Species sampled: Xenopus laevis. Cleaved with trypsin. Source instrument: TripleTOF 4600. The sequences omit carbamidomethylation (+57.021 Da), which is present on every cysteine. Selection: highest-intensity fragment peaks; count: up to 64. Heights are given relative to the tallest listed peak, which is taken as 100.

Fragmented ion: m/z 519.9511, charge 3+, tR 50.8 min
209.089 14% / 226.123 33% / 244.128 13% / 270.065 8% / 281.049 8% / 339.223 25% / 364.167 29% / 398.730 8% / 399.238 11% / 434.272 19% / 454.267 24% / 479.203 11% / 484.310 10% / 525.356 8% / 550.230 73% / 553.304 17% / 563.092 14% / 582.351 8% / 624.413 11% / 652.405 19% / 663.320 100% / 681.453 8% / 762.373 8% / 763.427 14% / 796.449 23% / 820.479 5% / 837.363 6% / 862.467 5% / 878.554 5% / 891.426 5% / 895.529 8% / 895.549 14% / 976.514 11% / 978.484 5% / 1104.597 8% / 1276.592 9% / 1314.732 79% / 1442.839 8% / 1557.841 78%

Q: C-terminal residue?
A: K, that is, lysine.

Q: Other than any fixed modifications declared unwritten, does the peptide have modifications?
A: No, there is none to report.

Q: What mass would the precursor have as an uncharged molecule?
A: That works out to 1556.831 Da: (m/z − 1.00728) × 3.

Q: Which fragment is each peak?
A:
y3 +CGK: 364.167
y5 +AD: 550.230
y6 +I: 663.320
y7 +V: 762.373
y12: 1314.732
b2 +DK: 244.128
b4 +PL: 454.267
b5 +K: 582.351
b7 +DV: 796.449
b7^2+: 398.730
b8 +V: 895.529
b2-18: 226.123
precursor: 1557.841
internal-PLKDVV: 652.405

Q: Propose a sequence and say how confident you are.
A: DKPLKDVVIADCGK
Chance of being right: 99%

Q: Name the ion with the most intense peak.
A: At m/z 663.320 the ion is y6, which denotes the last 6 residues (IADCGK), charge 1+.